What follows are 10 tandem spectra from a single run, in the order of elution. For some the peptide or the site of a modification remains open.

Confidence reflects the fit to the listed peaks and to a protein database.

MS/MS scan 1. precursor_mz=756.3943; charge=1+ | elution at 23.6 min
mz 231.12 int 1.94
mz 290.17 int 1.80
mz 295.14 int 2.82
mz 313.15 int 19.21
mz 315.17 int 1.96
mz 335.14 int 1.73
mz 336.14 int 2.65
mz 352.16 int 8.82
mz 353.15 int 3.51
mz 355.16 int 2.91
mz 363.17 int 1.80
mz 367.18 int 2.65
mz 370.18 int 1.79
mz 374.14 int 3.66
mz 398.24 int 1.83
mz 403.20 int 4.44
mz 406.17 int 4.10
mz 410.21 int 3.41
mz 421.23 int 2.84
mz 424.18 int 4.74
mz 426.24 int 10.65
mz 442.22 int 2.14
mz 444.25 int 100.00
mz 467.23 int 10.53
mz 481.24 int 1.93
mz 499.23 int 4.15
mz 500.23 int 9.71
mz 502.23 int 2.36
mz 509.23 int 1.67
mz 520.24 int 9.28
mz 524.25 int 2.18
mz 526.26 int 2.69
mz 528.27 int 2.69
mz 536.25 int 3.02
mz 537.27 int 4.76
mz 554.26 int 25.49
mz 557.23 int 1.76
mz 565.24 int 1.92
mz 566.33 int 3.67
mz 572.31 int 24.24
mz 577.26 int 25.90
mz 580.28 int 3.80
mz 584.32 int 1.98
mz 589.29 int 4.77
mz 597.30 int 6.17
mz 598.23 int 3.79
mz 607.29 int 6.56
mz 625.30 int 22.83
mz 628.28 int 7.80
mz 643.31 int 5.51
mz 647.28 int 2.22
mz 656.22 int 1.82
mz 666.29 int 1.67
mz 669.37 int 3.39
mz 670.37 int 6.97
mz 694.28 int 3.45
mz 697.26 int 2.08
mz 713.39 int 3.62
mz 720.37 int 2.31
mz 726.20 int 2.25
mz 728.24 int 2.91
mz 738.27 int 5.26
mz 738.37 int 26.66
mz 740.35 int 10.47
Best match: SPQPGSAL [95%]
Neutral mass: 755.387 Da
Peak labels: {"444.25": "y5+", "738.37": "precursor-H2O+", "554.26": "b6+", "572.31": "y6+", "625.30": "b7+", "313.15": "b3+", "426.24": "y5-H2O+", "467.23": "b5+", "607.29": "b7-H2O+", "597.30": "a7+", "410.21": "b4+", "669.37": "y7+", "536.25": "b6-H2O+", "290.17": "y3+", "370.18": "internal QPGS"}

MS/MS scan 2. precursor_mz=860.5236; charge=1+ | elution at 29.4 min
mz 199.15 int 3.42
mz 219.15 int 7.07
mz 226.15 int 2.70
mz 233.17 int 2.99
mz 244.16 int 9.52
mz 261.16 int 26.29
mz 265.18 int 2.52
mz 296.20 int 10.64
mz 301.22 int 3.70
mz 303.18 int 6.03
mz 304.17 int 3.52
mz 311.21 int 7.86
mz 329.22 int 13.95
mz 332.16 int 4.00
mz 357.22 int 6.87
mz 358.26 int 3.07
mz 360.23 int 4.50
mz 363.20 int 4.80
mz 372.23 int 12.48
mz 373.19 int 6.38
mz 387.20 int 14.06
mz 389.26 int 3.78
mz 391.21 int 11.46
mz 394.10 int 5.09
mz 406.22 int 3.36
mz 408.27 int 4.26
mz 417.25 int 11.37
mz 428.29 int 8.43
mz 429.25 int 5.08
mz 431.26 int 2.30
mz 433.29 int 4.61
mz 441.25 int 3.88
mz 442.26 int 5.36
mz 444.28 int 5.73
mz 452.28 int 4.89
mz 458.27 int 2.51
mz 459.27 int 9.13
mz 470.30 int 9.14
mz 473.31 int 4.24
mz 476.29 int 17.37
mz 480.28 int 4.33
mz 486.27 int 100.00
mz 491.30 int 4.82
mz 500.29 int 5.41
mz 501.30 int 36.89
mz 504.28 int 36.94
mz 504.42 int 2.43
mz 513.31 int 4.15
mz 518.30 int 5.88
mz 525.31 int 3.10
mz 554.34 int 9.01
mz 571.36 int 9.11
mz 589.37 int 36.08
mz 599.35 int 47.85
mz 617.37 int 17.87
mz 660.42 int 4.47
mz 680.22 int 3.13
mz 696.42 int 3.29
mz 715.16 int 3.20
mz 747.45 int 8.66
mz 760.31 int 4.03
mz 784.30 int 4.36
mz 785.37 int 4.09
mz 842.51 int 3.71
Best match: LFVGSIPK [95%]
Neutral mass: 859.516 Da
Peak labels: {"486.27": "b5-H2O+", "599.35": "b6-H2O+", "504.28": "b5+", "501.30": "y5+", "589.37": "a6+", "261.16": "b2+", "617.37": "b6+", "476.29": "a5+", "417.25": "b4+", "244.16": "y2+", "747.45": "y7+", "357.22": "internal VGSI", "444.28": "y4+", "360.23": "b3+", "389.26": "a4+", "842.51": "precursor-H2O+", "304.17": "internal FVG", "696.42": "b7-H2O+", "233.17": "a2+", "226.15": "y2-H2O+"}

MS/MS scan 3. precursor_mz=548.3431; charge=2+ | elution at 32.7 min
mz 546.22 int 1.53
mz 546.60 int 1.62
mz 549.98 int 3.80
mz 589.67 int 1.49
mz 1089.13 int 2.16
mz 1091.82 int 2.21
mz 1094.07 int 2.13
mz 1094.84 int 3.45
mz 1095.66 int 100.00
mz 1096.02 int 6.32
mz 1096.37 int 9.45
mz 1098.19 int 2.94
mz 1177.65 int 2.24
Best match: unassigned
Neutral mass: 1094.672 Da

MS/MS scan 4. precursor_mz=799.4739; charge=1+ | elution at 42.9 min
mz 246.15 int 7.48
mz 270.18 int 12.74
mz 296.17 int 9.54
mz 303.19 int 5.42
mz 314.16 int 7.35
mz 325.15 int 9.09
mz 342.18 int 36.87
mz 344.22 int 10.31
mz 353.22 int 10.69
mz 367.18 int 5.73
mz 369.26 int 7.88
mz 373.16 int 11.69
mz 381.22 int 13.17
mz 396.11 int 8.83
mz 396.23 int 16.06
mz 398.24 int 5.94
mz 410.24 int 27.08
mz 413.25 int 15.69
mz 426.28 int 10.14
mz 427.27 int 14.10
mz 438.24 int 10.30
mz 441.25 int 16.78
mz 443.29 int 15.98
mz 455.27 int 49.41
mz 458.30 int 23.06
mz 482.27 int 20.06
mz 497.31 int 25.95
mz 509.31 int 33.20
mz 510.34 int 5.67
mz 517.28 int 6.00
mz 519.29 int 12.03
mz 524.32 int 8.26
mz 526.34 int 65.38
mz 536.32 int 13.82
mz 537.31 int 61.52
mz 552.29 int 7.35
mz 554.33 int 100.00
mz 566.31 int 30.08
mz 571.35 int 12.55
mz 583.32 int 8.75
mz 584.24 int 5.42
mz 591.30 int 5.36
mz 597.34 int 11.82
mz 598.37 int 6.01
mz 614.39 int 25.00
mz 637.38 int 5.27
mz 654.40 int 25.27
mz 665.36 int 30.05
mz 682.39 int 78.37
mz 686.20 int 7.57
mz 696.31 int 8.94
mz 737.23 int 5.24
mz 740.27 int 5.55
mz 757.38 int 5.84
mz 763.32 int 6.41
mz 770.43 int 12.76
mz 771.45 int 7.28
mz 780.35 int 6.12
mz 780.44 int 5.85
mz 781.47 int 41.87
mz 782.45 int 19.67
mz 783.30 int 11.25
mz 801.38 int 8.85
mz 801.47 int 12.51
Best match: GQGVLVQV [85%]; QGLVGVQV [5%]
Another sequence also explains some of the peaks.
Neutral mass: 798.467 Da
Peak labels under the best match: {"554.33": "b6+", "682.39": "b7+", "526.34": "a6+", "537.31": "b6-NH3+", "455.27": "b5+", "781.47": "precursor-H2O+", "342.18": "b4+", "665.36": "b7-NH3+", "654.40": "a7+", "614.39": "y6+", "458.30": "y4+", "782.45": "precursor-NH3+", "427.27": "a5+", "536.32": "b6-H2O+", "270.18": "internal GVL", "438.24": "b5-NH3+", "325.15": "b4-NH3+", "246.15": "y2+", "398.24": "internal QGVL"}

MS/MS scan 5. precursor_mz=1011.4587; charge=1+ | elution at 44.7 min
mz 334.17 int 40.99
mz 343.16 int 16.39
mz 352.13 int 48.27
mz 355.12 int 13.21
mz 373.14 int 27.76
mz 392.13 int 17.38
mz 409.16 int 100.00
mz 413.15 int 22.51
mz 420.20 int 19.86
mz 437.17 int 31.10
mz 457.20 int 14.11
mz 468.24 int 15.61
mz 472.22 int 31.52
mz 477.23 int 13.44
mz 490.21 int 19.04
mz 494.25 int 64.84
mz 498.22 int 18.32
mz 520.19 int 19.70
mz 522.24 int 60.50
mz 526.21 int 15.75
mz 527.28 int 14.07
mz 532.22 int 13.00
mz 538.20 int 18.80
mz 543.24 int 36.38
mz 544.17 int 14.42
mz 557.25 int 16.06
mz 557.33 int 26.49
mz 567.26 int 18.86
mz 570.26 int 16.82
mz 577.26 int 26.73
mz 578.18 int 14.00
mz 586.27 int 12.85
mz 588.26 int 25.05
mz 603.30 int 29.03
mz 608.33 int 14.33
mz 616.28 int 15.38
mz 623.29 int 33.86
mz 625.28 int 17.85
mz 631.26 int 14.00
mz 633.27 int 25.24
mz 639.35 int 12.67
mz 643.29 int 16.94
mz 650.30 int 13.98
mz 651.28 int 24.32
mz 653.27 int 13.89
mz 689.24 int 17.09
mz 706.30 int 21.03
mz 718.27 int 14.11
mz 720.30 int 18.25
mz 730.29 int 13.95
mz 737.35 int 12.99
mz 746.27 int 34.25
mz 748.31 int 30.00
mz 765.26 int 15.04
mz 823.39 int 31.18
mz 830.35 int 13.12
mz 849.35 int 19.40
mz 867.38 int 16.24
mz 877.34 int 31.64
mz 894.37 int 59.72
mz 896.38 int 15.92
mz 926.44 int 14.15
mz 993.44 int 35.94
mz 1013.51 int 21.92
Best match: GMYGIENEV [95%]
Neutral mass: 1010.451 Da
Peak labels: {"409.16": "b4+", "494.25": "a5+", "522.24": "b5+", "894.37": "b8+", "352.13": "b3+", "334.17": "internal YGI", "993.44": "precursor-H2O+", "623.29": "a6+", "877.34": "b8-NH3+", "823.39": "y7+", "748.31": "b7-NH3+", "603.30": "y5+", "373.14": "internal ENE", "633.27": "b6-H2O+", "651.28": "b6+", "490.21": "y4+", "643.29": "y6-NH3+", "343.16": "y3-H2O+", "355.12": "internal ENE-H2O", "586.27": "y5-NH3+"}

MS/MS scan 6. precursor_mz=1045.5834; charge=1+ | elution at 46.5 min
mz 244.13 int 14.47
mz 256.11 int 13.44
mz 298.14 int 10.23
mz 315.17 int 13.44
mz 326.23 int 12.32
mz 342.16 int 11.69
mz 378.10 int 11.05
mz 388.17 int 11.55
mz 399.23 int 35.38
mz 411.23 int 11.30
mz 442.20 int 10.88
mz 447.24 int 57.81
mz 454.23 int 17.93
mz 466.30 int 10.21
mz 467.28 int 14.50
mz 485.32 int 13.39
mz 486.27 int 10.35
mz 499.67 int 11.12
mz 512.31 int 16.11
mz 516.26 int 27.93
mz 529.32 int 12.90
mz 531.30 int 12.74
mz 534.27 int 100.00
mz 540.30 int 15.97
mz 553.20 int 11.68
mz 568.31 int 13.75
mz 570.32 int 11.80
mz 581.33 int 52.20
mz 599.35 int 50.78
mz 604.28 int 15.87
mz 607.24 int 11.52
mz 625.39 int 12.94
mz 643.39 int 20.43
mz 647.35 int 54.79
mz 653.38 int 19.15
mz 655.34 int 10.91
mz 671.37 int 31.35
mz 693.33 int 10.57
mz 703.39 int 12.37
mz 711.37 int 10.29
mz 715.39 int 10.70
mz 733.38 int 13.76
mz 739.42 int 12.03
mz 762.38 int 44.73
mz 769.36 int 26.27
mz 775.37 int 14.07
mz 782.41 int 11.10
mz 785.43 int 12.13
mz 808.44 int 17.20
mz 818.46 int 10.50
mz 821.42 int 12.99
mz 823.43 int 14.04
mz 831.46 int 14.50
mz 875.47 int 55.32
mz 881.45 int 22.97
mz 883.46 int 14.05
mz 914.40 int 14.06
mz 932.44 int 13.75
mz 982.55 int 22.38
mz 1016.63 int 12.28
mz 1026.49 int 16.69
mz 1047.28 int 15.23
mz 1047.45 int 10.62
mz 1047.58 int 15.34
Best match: AVLDLSWNK [95%]
Neutral mass: 1044.576 Da
Peak labels: {"534.27": "y4+", "447.24": "y3+", "875.47": "y7+", "647.35": "y5+", "581.33": "b6-H2O+", "599.35": "b6+", "762.38": "y6+", "399.23": "b4+", "516.26": "y4-H2O+", "881.45": "b8-H2O+", "512.31": "b5+", "785.43": "b7+", "388.17": "internal SWN"}

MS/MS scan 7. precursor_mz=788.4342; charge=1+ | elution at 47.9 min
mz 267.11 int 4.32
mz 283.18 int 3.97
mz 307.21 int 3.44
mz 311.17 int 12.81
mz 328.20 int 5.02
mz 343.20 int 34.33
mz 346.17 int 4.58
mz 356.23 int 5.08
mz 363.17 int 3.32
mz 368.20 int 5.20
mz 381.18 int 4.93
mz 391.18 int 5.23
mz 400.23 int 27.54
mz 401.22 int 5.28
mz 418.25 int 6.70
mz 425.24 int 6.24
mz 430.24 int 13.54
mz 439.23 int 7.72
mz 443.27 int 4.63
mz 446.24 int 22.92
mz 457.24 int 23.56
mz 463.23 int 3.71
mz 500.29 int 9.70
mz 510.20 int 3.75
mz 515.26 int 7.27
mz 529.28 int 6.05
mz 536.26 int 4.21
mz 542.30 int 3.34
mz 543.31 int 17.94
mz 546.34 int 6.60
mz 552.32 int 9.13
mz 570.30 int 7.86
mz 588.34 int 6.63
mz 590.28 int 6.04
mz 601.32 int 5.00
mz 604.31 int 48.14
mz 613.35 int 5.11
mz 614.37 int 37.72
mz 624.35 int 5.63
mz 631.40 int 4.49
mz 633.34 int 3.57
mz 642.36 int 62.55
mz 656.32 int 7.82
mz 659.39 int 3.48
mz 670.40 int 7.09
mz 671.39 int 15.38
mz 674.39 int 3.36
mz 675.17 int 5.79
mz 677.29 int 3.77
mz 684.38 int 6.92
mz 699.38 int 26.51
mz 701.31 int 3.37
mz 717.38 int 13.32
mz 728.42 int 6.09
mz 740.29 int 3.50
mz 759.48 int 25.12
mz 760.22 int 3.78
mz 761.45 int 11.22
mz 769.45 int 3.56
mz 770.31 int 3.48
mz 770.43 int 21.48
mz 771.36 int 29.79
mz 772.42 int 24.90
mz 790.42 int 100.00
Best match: ALFGGPVGA [98%]
Neutral mass: 787.427 Da
Peak labels: {"642.36": "b7+", "604.31": "y7+", "614.37": "a7+", "343.20": "y4+", "699.38": "b8+", "457.24": "y6+", "446.24": "b5+", "770.43": "precursor-H2O+", "671.39": "a8+", "311.17": "internal GGPV", "418.25": "a5+", "624.35": "b7-H2O+"}

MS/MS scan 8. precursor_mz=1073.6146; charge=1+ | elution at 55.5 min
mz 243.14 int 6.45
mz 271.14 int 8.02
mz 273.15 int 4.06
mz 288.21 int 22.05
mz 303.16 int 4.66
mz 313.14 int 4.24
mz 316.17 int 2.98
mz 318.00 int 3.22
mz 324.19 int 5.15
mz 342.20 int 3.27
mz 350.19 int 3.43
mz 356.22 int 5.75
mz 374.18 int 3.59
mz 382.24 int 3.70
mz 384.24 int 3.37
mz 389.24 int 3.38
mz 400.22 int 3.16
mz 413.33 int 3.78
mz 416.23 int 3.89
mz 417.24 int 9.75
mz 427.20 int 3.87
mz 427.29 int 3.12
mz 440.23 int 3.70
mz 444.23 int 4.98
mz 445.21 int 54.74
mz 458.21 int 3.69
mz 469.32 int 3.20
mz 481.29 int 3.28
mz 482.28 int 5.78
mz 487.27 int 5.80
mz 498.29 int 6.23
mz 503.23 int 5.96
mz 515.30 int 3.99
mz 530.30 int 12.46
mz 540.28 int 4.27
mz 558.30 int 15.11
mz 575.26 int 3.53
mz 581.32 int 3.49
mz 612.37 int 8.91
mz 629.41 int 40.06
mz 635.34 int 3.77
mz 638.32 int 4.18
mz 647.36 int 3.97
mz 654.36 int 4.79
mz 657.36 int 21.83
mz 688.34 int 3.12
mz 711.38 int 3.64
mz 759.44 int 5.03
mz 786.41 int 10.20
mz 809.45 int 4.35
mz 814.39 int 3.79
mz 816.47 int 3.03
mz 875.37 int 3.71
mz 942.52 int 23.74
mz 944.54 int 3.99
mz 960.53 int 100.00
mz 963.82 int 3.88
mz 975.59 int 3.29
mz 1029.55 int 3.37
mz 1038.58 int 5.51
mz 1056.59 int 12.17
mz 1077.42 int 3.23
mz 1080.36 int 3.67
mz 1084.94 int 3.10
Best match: AMIELVERL [90%]
Neutral mass: 1072.607 Da
Peak labels: {"445.21": "b4+", "629.41": "y5+", "942.52": "b8+", "288.21": "y2+", "657.36": "b6+", "558.30": "b5+", "530.30": "a5+", "1056.59": "precursor-NH3+", "786.41": "b7+", "417.24": "y3+", "612.37": "y5-NH3+", "243.14": "internal IE", "487.27": "internal MIEL", "356.22": "internal IEL", "540.28": "b5-H2O+", "427.20": "b4-H2O+", "374.18": "internal MIE", "316.17": "b3+"}

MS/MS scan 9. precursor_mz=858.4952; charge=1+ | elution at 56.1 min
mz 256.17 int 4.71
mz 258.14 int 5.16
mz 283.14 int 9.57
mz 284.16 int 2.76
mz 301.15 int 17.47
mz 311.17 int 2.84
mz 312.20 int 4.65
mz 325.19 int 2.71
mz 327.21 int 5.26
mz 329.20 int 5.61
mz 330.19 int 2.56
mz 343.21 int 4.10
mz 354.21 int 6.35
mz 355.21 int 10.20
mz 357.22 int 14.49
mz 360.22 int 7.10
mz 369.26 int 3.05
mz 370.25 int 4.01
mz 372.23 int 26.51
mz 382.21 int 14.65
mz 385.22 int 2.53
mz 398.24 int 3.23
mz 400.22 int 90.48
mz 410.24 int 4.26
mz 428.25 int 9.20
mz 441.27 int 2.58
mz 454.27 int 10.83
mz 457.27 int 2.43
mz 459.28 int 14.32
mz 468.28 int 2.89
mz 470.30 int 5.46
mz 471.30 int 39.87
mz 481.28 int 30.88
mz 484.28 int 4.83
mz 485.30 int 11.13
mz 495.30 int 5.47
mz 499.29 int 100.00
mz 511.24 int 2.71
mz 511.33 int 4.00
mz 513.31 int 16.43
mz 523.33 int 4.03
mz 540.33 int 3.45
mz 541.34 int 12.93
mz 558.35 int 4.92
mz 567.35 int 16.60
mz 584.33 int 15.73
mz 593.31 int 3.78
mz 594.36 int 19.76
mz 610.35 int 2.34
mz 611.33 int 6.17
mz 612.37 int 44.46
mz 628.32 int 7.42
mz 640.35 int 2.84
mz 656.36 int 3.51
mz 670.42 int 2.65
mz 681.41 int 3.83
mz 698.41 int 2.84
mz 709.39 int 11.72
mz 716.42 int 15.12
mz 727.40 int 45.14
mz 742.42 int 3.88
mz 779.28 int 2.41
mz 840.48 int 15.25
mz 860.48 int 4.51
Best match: AATGVVLDL [95%]
Neutral mass: 857.488 Da
Peak labels: {"499.29": "b6+", "400.22": "b5+", "727.40": "b8+", "612.37": "b7+", "471.30": "a6+", "481.28": "b6-H2O+", "372.23": "a5+", "594.36": "b7-H2O+", "301.15": "b4+", "840.48": "precursor-H2O+", "716.42": "y7+", "382.21": "b5-H2O+", "357.22": "internal TGVV", "459.28": "y4+", "709.39": "b8-H2O+", "283.14": "b4-H2O+", "360.22": "y3+", "258.14": "internal TGV", "558.35": "y5+", "256.17": "internal GVV", "698.41": "y7-H2O+", "441.27": "y4-H2O+"}

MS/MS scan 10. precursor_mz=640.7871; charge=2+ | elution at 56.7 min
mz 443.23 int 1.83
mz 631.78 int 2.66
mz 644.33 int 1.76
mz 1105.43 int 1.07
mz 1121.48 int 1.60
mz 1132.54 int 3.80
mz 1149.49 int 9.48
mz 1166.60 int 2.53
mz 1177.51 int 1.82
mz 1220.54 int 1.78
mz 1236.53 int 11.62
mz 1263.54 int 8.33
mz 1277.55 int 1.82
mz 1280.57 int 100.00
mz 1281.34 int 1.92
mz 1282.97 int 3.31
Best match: no reliable match
Neutral mass: 1279.560 Da

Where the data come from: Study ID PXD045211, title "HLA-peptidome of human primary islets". The sample analysed here came from Homo sapiens. Sample conditions: material: pancreatic islets; clinical group: non-diabetic donor; treatment: none (untreated); extract: HLA class I-bound peptides (W6/32 immunoprecipitation). Prep note: protease digestion skipped. MS instrument: timsTOF SCP.